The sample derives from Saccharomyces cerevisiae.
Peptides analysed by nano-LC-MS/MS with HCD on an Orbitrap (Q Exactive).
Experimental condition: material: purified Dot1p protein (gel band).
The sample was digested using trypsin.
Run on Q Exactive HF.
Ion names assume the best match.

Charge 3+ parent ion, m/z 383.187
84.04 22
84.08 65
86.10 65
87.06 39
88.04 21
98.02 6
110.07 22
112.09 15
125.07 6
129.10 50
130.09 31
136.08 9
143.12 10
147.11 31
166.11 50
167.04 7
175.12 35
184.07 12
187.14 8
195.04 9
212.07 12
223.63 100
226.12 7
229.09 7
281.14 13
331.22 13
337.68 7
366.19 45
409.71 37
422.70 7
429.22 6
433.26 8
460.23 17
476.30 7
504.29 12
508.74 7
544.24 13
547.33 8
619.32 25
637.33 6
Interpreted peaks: y1 +R (175.12); y2 +R (331.22); y2++ (166.11); y3++ +D (223.63); y4++ +D (281.14); y5++ +I (337.68); y6++ +G (366.19); y7++ +S (409.71); y8++ +T (460.23); b2 +NN (229.09); y3-NH3 (429.22); y4-NH3 (544.24); y9-NH3++ (508.74); b2-NH3 (212.07); a1 (87.06); imm L/I (86.10); imm D (88.04); imm R-NH3 (112.09)
ID: NNTSGIDDRR - 0.99
Modifications: none
Monoisotopic mass: 1146.5378 Da
Intensity explained: 58%
Bonds covered: 8 of 9
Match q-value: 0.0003
Taxon: Saccharomyces cerevisiae
Measured neutral mass: 1146.539 Da
Order not shown by the fragments: none